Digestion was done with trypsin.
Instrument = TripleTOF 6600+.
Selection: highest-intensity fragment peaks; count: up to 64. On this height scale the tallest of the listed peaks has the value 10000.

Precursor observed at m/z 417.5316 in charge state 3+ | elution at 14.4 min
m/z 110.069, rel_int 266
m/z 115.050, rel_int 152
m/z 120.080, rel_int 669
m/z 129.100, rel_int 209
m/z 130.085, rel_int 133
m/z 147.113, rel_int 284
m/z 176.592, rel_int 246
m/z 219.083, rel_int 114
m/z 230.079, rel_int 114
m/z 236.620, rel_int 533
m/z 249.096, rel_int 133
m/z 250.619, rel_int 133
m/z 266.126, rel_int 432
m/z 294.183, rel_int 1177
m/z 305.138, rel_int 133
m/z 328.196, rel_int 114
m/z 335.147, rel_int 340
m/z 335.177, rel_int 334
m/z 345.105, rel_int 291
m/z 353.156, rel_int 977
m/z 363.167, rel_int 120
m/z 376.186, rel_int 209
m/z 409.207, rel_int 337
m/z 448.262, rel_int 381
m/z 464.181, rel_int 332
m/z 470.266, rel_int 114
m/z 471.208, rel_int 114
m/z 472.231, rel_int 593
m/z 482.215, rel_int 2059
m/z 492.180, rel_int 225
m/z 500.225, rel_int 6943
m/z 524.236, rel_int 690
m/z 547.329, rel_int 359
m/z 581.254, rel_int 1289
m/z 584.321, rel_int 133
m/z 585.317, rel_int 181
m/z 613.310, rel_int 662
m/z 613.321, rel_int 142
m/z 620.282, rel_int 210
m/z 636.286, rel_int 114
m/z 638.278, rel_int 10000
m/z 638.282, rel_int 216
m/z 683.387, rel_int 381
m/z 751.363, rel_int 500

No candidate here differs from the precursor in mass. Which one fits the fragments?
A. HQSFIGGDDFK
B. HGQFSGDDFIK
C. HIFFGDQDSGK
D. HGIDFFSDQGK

Candidate A, HQSFIGGDDFK.

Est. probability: 99%
Marked peaks: y6 638.278, b4 500.225, b4-H2O 482.215, y5 581.254, y2 294.183, b3 353.156, y4 524.236, imm(F) 120.080, b5 613.310, a4 472.231, y7 751.363, b2 266.126, b3-H2O 335.147, y3 409.207, internal GGDD 345.105, y1 147.113, imm(H) 110.069, y7++ 376.186, a5 585.317, internal GG 115.050, y1-NH3 130.085, b2-NH3 249.096, b4++ 250.619, internal QSF 363.167, internal GGD 230.079